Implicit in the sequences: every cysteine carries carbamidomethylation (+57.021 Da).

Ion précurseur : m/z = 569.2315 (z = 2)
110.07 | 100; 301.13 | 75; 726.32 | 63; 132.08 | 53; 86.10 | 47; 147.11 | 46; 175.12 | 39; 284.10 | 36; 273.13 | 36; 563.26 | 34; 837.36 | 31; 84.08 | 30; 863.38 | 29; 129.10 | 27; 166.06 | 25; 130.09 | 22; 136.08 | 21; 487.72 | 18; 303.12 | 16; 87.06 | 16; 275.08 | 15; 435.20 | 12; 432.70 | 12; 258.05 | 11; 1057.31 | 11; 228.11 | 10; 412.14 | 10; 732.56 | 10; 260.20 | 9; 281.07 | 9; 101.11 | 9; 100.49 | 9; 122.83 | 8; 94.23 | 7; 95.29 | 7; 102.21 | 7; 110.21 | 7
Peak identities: {"y1 +R": 175.12, "y3 +ME": 435.20, "y4 +Q": 563.26, "y5 +Y": 726.32, "y6 +H": 863.38, "b2 +NC": 275.08, "b3 +H": 412.14, "b2-NH3": 258.05, "a1": 87.06, "H immonium": 110.07, "Y immonium": 136.08}
Proposed sequence: NCHYQMER
Assignment confidence: confident, 99%
Not ruled out: n/a
PTMs: only the fixed ones | Calculated mass: 1136.4491 Da | Error: -0.6 ppm | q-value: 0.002 | Species: Chlamydomonas reinhardtii | Residues the ladder does not order: N1-C2, M6-E7

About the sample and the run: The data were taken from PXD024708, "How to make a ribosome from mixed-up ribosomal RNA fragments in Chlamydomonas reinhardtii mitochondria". Sampled organism(s): Chlamydomonas reinhardtii. The peptides result from digestion with trypsin. Analysis was carried out on Q Exactive.